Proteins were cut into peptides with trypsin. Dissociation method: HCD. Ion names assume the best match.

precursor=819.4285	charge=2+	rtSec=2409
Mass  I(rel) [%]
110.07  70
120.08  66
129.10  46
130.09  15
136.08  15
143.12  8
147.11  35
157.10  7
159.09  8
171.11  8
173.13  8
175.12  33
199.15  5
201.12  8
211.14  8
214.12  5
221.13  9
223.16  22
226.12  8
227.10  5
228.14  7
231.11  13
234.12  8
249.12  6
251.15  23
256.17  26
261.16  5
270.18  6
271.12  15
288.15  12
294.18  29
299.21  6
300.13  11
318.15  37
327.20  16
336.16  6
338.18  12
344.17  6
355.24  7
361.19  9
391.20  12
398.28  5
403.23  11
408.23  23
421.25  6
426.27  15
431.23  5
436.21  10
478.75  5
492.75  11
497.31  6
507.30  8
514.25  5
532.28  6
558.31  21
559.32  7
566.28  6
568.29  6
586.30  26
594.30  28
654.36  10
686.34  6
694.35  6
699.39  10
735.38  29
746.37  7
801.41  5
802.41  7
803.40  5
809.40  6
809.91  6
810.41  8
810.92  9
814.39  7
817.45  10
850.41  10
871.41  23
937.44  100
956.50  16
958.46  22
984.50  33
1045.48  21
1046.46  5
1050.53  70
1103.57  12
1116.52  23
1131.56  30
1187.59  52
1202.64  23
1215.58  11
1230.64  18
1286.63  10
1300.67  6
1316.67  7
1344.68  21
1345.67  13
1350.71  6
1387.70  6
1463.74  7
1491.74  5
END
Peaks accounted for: 147.11 y1+, 294.18 y2+, 408.23 y3+, 507.30 y4+, 654.36 y5+, 1350.71 y12+, 288.15 b2+, 686.34 b6+, 814.39 b7+, 871.41 b8+, 436.21 b8++, 984.50 b9+, 492.75 b9++, 1131.56 b10+, 566.28 b10++, 1230.64 b11+, 1344.68 b12+, 1491.74 b13+, 746.37 b13++, 129.10 y1-H2O+, 130.09 y1-NH3+, 391.20 y3-NH3+, 271.12 b2-NH3+, 956.50 a9+, 1103.57 a10+, 1202.64 a11+, 1463.74 a13+, 810.92 p-NH3++, 120.08 F immonium
Likeliest peptide: MRPETAQGIFVNFK (firm)
Backbone bonds with an ion: 9 of 13 | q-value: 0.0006 | Termini: one end was not made by the enzyme